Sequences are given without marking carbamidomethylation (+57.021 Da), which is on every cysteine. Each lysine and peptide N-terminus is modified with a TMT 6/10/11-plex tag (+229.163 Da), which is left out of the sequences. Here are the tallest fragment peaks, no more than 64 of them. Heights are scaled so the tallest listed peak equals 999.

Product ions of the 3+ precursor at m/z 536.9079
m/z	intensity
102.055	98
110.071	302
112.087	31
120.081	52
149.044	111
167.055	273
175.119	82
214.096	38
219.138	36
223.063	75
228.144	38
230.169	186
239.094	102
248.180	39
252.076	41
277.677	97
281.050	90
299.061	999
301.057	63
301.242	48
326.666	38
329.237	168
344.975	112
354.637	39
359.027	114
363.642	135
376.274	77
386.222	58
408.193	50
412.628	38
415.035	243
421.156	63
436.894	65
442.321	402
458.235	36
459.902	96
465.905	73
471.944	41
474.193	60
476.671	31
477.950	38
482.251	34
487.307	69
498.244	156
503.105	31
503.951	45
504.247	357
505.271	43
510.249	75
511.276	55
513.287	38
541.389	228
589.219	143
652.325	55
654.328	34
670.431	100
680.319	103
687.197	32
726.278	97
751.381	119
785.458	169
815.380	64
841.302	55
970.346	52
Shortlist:
1) VLVEDHDRDS(+79.97)D [99%]
Mods: phosphorylation on S10
Molecular formula: C60[13C]4H103N17[15N]O28P
Calculated monoisotopic mass: 1607.7031 Da
Explained intensity: 40%
Bond coverage: 6 of 10
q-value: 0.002
Source protein: Caveolae-associated protein 1b (cavin1b, A6NA21)
Protein positions: 444-454
Cleavage: one end was not made by the enzyme
Order taken from the database: D7-D11
Peak assignments:
102.055	98	imm. E
110.071	302	imm. H
112.087	31	imm. R-NH3
120.081	52	unassigned
149.044	111	unassigned
167.055	273	unassigned
175.119	82	unassigned
214.096	38	unassigned
219.138	36	unassigned
223.063	75	unassigned
228.144	38	unassigned
230.169	186	cleaved tag
239.094	102	unassigned
248.180	39	unassigned
252.076	41	unassigned
277.677	97	unassigned
281.050	90	unassigned
299.061	999	unassigned
301.057	63	unassigned
301.242	48	a1
326.666	38	unassigned
329.237	168	b1
344.975	112	unassigned
354.637	39	unassigned
359.027	114	unassigned
363.642	135	y6-H3PO4 2+
376.274	77	unassigned
386.222	58	unassigned
408.193	50	unassigned
412.628	38	y6 2+
415.035	243	unassigned
421.156	63	y7-H3PO4 2+
436.894	65	unassigned
442.321	402	b2
458.235	36	unassigned
459.902	96	unassigned
465.905	73	unassigned
471.944	41	unassigned
474.193	60	y4-H3PO4
476.671	31	unassigned
477.950	38	unassigned
482.251	34	unassigned
487.307	69	unassigned
498.244	156	unassigned
503.105	31	unassigned
503.951	45	unassigned
504.247	357	precursor-H3PO4 3+
505.271	43	unassigned
510.249	75	unassigned
511.276	55	unassigned
513.287	38	unassigned
541.389	228	b3
589.219	143	y5-H3PO4
652.325	55	unassigned
654.328	34	unassigned
670.431	100	b4
680.319	103	unassigned
687.197	32	y5
726.278	97	y6-H3PO4
751.381	119	unassigned
785.458	169	b5
815.380	64	unassigned
841.302	55	y7-H3PO4
970.346	52	y8-H3PO4

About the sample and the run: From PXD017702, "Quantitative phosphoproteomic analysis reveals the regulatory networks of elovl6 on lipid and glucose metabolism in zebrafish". Sample species: Danio rerio. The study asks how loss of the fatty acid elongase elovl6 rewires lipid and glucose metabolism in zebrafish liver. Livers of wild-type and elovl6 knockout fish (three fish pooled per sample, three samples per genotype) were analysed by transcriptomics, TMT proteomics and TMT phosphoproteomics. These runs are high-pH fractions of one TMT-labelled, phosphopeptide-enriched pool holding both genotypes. Experimental condition: material: liver; extract: IMAC phosphopeptide enrichment; tmt mix: wild type and elovl6 knockout livers. The peptides result from digestion with trypsin. Fragmentation was carried out by HCD, with Q Exactive Plus as the instrument.